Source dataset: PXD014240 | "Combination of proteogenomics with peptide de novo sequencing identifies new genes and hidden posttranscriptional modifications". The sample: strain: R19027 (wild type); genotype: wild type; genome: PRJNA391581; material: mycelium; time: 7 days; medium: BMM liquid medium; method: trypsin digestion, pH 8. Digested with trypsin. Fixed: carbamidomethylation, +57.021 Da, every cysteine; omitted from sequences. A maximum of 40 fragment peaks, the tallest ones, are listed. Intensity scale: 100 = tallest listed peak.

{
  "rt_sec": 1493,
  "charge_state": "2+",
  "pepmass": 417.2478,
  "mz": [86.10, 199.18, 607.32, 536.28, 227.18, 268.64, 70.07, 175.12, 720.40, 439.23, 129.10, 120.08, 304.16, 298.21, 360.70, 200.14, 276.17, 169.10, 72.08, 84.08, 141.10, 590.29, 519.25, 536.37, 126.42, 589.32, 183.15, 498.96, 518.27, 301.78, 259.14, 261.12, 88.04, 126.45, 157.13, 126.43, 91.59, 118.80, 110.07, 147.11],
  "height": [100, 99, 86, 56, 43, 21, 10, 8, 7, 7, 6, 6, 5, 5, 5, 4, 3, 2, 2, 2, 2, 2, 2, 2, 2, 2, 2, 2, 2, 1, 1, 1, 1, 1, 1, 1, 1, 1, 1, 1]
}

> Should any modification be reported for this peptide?
The answer is no.

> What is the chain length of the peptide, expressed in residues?
It contains 7 residues.

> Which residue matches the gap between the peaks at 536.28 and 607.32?
Gap of 71.04 observed, consistent with residue mass 71.04 for alanine (A).

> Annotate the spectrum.
175.12 y1 | 276.17 y2 | 439.23 y3 | 536.28 y4 | 268.64 y4(2+) | 607.32 y5 | 304.16 y5(2+) | 227.18 b2 | 298.21 b3 | 259.14 y2-NH3 | 518.27 y4-H2O | 519.25 y4-NH3 | 589.32 y5-H2O | 590.29 y5-NH3 | 199.18 a2 | 141.10 internal-AP-CO | 169.10 internal-AP | 261.12 internal-PY | 70.07 immonium P | 86.10 immonium L/I

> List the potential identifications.
LIAPYTR
Probability: 99%
Other possibilities: nothing close

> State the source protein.
COP9 signalosome complex subunit 2 (SMACR_01284, A0A8S8ZWB1), residues 364 to 370.

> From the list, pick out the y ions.
y1, y2, y3, y4 and y5.

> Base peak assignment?
The peak at m/z 86.10 belongs to immonium L/I, i.e. the immonium ion of leucine or isoleucine.

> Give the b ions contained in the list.
b2 and b3.